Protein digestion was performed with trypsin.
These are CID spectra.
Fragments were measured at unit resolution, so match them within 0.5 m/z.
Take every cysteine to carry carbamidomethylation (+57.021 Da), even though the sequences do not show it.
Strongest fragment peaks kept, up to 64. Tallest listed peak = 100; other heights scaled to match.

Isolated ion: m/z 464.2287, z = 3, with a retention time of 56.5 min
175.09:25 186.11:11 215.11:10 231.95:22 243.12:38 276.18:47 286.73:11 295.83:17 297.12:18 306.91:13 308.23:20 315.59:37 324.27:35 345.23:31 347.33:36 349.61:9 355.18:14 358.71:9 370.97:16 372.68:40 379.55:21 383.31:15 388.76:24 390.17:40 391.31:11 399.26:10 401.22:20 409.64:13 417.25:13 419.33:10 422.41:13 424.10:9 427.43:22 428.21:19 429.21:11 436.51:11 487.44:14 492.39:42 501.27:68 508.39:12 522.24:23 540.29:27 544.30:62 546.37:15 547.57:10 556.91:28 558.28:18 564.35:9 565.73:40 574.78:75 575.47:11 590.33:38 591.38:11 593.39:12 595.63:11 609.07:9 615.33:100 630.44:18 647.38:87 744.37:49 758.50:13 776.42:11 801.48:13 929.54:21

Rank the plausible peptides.
#1 LEFPGAEGQWTR | 99%

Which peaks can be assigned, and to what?
y1 (175.09), a2 (215.11), b2 (243.12), y2 (276.18), y4++ (295.83), b6++ (308.23), y5++ (324.27), b7++ (372.68), y6++ (388.76), b3 (390.17), b3 13C (391.31), b8++ (401.22), y9++ (501.27), b5 (544.30), b10++ (558.28), y10++ (574.78), y4 (590.33), y4 13C (591.38), b11++ (609.07), b6 (615.33), y5 (647.38), b7 (744.37), y6 (776.42), b8 (801.48), b9 (929.54)

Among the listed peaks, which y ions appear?
y1, y2, y4, y5, y6, y9 and y10.

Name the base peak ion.
The ion at m/z 615.33 is b6, corresponding to the first 6 residues (LEFPGA), charge 1+.

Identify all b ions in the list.
b2, b3, b5, b6, b7, b8, b9, b10 and b11.